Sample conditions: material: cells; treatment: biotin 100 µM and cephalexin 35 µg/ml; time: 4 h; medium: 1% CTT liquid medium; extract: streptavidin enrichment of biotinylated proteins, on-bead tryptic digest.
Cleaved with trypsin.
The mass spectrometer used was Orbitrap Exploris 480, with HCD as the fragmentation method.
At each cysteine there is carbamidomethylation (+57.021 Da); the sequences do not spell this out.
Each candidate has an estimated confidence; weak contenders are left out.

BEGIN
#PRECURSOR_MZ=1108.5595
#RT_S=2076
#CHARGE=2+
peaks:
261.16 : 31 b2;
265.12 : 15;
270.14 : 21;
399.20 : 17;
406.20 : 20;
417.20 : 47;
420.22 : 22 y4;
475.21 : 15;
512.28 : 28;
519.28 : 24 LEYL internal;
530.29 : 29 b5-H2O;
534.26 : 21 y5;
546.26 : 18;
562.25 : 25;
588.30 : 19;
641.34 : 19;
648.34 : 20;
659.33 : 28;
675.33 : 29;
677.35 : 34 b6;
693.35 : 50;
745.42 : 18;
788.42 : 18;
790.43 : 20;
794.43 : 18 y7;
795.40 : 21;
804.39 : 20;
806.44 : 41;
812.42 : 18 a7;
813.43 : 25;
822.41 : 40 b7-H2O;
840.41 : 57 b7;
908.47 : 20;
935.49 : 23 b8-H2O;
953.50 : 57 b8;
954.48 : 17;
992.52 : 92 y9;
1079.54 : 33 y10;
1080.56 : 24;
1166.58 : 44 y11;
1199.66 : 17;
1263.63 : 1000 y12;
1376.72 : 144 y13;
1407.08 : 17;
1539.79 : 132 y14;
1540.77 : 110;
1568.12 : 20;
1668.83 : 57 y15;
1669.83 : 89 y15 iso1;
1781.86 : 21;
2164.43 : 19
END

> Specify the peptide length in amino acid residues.
20 residues.

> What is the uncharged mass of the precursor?
M = (m/z − 1.00728) × 2 = 2215.104 Da.

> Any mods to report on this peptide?
No, there is none to report.

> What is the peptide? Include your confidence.
LFSSLEYLPSSPTLFNSGTR
P(correct): 90%
Other possibilities: none